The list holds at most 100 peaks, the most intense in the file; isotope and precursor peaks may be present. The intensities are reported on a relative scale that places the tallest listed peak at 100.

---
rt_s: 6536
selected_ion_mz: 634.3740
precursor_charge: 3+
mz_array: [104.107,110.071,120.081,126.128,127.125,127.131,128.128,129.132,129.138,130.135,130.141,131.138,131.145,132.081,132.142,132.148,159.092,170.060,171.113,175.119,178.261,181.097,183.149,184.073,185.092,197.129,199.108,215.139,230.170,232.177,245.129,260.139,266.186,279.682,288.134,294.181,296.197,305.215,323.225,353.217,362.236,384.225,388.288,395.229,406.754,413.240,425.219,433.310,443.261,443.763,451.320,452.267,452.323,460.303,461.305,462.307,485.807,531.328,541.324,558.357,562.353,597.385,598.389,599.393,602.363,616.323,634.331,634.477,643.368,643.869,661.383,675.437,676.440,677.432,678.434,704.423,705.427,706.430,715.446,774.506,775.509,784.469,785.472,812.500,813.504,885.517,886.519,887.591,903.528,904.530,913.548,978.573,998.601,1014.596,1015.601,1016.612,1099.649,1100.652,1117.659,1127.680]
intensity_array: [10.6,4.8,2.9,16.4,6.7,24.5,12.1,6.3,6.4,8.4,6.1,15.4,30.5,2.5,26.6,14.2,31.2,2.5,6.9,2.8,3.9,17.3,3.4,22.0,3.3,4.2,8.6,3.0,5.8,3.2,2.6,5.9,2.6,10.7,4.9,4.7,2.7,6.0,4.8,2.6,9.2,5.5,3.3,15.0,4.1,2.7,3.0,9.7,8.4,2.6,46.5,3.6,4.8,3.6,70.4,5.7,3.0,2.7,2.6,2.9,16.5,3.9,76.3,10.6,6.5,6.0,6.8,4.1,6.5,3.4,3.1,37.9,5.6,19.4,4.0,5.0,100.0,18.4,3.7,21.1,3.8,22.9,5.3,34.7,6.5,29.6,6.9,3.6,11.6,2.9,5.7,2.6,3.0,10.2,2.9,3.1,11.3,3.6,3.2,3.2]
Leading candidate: [+304.2071]-GVPFPTLTWFK[+304.2071]
Confidence in the match: high
Modified residues: a TMTpro tag on the N-terminus and a TMTpro tag on K11; Monoisotopic mass: 1900.1108 Da; Mass error: -5.6 ppm; Explained intensity: 70%; Source protein: Titin (Ttn, A2ASS6); Position in protein: 17931-17941
Peak labels:
| m/z | ion |
|---|---|
| 120.081 | F immonium |
| 126.128 | reporter |
| 127.125 | reporter |
| 127.131 | reporter |
| 128.128 | reporter |
| 129.132 | reporter |
| 129.138 | reporter |
| 130.135 | reporter |
| 130.141 | reporter |
| 131.138 | reporter |
| 131.145 | reporter |
| 132.142 | reporter |
| 132.148 | reporter |
| 159.092 | W immonium |
| 171.113 | int PT-CO |
| 181.097 | int PT-H2O |
| 197.129 | int VP |
| 199.108 | int PT |
| 215.139 | int TL |
| 245.129 | int PF |
| 260.139 | int TW-CO |
| 288.134 | int TW |
| 305.215 | intact tag |
| 362.236 | b1 |
| 384.225 | y3-NH3++ |
| 413.240 | int PTLT |
| 433.310 | a2 |
| 443.261 | y4++ |
| 443.763 | y4++ 13C |
| 451.320 | y1 |
| 452.323 | y1 13C |
| 461.305 | b2 |
| 462.307 | b2 13C |
| 541.324 | y6-H2O++ |
| 558.357 | b3 |
| 598.389 | y2 |
| 599.393 | y2 13C |
| 677.432 | a4 |
| 678.434 | a4 13C |
| 705.427 | b4 |
| 706.430 | b4 13C |
| 784.469 | y3 |
| 785.472 | y3 13C |
| 885.517 | y4 |
| 886.519 | y4 13C |
| 903.528 | b6 |
| 904.530 | b6 13C |
| 998.601 | y5 |
| 1016.612 | b7 |
| 1099.649 | y6 |
| 1100.652 | y6 13C |
| 1117.659 | b8 |
Another precursor seems to contribute: [+304.2071]-SGLLVLTTPLATLAAR/3 at m/z 634.40, with y1 175.119, y5 531.328, b3 562.353, y6 602.363, b4 675.437, y7 715.446, b5 774.506, y8 812.500, b6 887.591, y9 913.548, y10 1014.596, y11 1127.680

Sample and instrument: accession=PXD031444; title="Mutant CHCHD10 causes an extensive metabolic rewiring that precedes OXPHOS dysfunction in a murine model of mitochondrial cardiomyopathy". The sample under study is from Mus musculus. Sample details: material: heart. Proteins were subjected to digestion with trypsin. Fragment spectra were generated by HCD and measured on Orbitrap Fusion Lumos.